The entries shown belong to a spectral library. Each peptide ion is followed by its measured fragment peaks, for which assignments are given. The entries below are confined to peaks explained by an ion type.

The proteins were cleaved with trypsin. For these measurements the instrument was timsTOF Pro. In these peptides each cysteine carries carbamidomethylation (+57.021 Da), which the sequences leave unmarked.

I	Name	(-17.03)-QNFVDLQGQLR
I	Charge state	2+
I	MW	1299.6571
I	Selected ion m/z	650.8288
| mass | I | ion |
| :-: | :-: | :-: |
| 355.135 | 59 | b3-H2O |
| 373.146 | 136 | b3 |
| 416.254 | 43 | y3 |
| 444.217 | 188 | a4 |
| 456.251 | 84 | y4-NH3 |
| 472.218 | 90 | b4 |
| 473.289 | 71 | y4 |
| 584.312 | 48 | y5-NH3 |
| 587.234 | 88 | b5 |
| 601.347 | 84 | y5 |
| 714.420 | 412 | y6 |
| 829.442 | 1000 | y7 |
| 928.507 | 136 | y8 |
$$$$
Probability: 99%

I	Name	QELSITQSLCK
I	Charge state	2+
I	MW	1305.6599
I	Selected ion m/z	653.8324
| mass | I | ion |
| :-: | :-: | :-: |
| 307.140 | 478 | y2 |
| 361.152 | 121 | int. SLC |
| 507.256 | 320 | y4 |
| 635.310 | 340 | y5 |
| 644.822 | 733 | precursor-H2O^2+ |
| 736.358 | 1000 | y6 |
| 849.447 | 525 | y7 |
| 918.457 | 291 | y8-H2O |
| 936.473 | 827 | y8 |
| 1049.555 | 348 | y9 |
$$$$
Probability: 99%

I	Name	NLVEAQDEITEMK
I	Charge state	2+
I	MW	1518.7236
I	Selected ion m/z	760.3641
| mass | I | ion |
| :-: | :-: | :-: |
| 456.241 | 220 | b4 |
| 497.227 | 183 | y8^2+ |
| 508.238 | 327 | y4 |
| 621.321 | 216 | y5 |
| 750.365 | 147 | y6 |
| 753.339 | 215 | b7-NH3 |
| 899.398 | 141 | b8 |
| 993.446 | 213 | y8 |
| 1064.484 | 432 | y9 |
| 1193.524 | 1000 | y10 |
$$$$
Probability: 99%

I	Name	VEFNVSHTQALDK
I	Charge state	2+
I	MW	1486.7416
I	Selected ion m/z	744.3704
| mass | I | ion |
| :-: | :-: | :-: |
| 229.116 | 108 | b2 |
| 262.138 | 117 | y2 |
| 373.147 | 103 | int. EFN-H2O |
| 375.220 | 267 | y3 |
| 376.181 | 137 | b3 |
| 391.155 | 179 | int. EFN |
| 446.254 | 104 | y4 |
| 490.225 | 404 | b4 |
| 556.782 | 249 | y10^2+ |
| 557.267 | 154 | b10^2+ |
| 574.317 | 97 | y5 |
| 589.294 | 337 | b5 |
| 621.802 | 136 | y11-NH3^2+ |
| 630.316 | 944 | y11^2+ |
| 675.361 | 338 | y6 |
| 686.330 | 153 | y12-NH3^2+ |
| 694.838 | 201 | y12^2+ |
| 695.336 | 220 | y12^2+ iso1 |
| 735.366 | 232 | precursor-H2O^2+ |
| 735.870 | 619 | precursor-NH3^2+ |
| 812.419 | 294 | y7 |
| 899.447 | 1000 | y8 |
| 998.518 | 298 | y9 |
| 1112.562 | 472 | y10 |
| 1226.610 | 217 | b11 |
$$$$
Probability: 99%